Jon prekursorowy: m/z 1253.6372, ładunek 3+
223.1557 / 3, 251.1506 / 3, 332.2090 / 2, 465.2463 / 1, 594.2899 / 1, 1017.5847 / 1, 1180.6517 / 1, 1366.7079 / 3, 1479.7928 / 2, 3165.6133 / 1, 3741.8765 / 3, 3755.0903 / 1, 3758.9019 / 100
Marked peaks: 223.1557 a2, 251.1506 b2, 332.2090 b3-18, 465.2463 b4, 594.2899 b5, 1017.5847 y9, 1180.6517 y10, 1366.7079 y12, 1479.7928 y13, 3165.6133 y27, 3758.9019 parent
Proposed peptides:
#1 HLVDEPQNLIKQNCDQFEKLGEYGFQNALIVR - 0.60
#2 none of these - 0.40

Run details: Sample conditions: strain: Vero; material: cell culture supernatant; extract: SP3 bead-based trypsin digest. The peptides result from digestion with trypsin. Acquired on Q Exactive.